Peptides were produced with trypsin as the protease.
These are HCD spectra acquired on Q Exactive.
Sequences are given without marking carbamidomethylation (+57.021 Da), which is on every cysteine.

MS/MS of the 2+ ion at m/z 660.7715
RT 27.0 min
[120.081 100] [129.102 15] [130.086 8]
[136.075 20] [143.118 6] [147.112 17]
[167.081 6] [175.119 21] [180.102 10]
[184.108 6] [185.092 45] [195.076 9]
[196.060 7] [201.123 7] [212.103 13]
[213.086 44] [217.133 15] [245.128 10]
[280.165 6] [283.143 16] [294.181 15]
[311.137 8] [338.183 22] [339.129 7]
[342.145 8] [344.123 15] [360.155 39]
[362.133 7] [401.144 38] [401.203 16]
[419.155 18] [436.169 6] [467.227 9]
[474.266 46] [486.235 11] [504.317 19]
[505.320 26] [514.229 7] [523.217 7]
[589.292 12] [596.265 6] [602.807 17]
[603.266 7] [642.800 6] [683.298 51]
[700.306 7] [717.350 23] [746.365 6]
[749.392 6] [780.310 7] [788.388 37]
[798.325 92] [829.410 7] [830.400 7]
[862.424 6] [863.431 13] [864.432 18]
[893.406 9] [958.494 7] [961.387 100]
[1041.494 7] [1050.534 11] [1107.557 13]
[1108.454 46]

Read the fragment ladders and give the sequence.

The precursor at m/z 660.7715 with charge 2+ has a neutral mass of 1319.528 Da.

y ladder, starting at 19.018 for water plus a proton, read from the C-terminus:
y1 175.119: +156.101 = R
y2 338.183: +163.064 = Y
y3 467.227: +129.044 = E
y4 596.265: +129.038 = E
y5 683.298: +87.033 = S
y6 798.325: +115.027 = D
y7 961.387: +163.062 = Y
y8 1108.454: +147.067 = F
Subtracting the last y ion from MH+: 212.08 = a gap that fits D + P (order open)

b-ion ladder, read starting at the N-terminus, from a single proton (1.007):
b2 213.086: +212.079 = a gap that fits D + P (order open)
b3 360.155: +147.069 = F
b4 523.217: +163.062 = Y

Combined: (212.079 Da)FYDSEEYR. These steps give only the mass of each gap.

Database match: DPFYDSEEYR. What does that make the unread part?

212.079 = DP (calculated 212.080)
Total: 1319.531 Da calculated, 1319.528 Da from the precursor.

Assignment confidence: 0.99
Fragment matches: immonium F (120.081); immonium Y (136.075); y1 (175.119); a2 (185.092); b2-H2O (195.076); b2 (213.086); int(PF-CO) (217.133); int(PF) (245.128); int(FY-CO) (283.143); int(FY) (311.137); y2 (338.183); b3-H2O (342.145); b3 (360.155); y3 (467.227); b4 (523.217); y4 (596.265); y9++ (603.266); y5 (683.298); y6-H2O (780.310); y6 (798.325); y7 (961.387); y8 (1108.454)